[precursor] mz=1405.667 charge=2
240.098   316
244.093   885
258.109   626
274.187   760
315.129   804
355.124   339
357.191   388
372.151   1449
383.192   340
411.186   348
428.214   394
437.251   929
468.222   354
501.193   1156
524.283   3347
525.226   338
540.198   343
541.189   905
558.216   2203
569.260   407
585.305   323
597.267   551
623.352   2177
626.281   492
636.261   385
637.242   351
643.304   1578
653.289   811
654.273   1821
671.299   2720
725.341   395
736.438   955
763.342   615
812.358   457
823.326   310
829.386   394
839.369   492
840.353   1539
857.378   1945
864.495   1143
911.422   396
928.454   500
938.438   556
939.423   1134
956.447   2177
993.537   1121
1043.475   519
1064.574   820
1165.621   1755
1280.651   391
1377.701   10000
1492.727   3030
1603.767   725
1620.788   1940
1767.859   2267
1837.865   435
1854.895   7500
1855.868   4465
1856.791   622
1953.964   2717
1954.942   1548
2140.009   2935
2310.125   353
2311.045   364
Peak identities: no ion series assigned
Proposed peptide: not identified
Observed mass: 2809.319 Da

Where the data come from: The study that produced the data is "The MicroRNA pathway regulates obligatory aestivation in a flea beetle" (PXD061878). The sample is from Psylliodes chrysocephalus. Recorded for this sample: material: whole body, adult females (pool of 4). The protease used was trypsin. Instrument: Q Exactive, HCD.